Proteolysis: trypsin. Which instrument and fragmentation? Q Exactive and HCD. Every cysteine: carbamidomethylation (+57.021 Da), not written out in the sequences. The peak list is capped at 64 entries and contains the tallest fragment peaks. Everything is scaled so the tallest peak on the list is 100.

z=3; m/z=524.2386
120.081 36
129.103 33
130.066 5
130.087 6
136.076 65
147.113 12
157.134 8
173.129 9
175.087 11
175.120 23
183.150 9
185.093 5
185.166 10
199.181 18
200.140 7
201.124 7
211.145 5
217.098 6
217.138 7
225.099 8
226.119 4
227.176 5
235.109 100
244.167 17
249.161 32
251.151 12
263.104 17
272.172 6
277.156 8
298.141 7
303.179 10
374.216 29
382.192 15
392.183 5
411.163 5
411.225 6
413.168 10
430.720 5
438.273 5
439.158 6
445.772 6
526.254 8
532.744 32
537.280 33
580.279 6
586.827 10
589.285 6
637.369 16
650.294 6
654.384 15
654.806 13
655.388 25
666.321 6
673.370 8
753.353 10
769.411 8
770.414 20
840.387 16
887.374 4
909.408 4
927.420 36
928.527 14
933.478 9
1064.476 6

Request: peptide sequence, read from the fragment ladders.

The neutral mass is 1569.694 Da for the 3+ precursor at m/z 524.2386.

The y ions, taken from the C-terminus, build up from water plus a proton (19.018):
y1 175.120: +156.102 = R
y2 303.179: +128.059 = Q
y3 374.216: +71.037 = A
y4 537.280: +163.064 = Y
y5 666.321: +129.041 = E
y6 753.353: +87.032 = S
y7 840.387: +87.034 = S
y8 927.420: +87.033 = S
y9 1064.476: +137.056 = H
What remains between the final y ion and the whole peptide (MH+)? 506.23 = residues not identified by this step

Result: [gap 506.23]HSSSEYAQR, incomplete where a mass is shown.

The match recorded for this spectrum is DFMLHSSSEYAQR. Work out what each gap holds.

The gap of 506.23 is DFML, calculated 506.220.
Total: 1569.688 Da calculated, 1569.694 Da from the precursor.

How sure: 99%
Peaks accounted for: 175.120 [y1], 303.179 [y2], 374.216 [y3], 537.280 [y4], 666.321 [y5], 753.353 [y6], 840.387 [y7], 927.420 [y8], 1064.476 [y9], 532.744 [y9++], 589.285 [y10++], 654.806 [y11++], 263.104 [b2], 909.408 [y8-H2O], 580.279 [y10-H2O++], 887.374 [b8-H2O], 235.109 [a2], 225.099 [HS internal], 251.151 [LH internal], 382.192 [MLH internal], 120.081 [imm F], 136.076 [imm Y]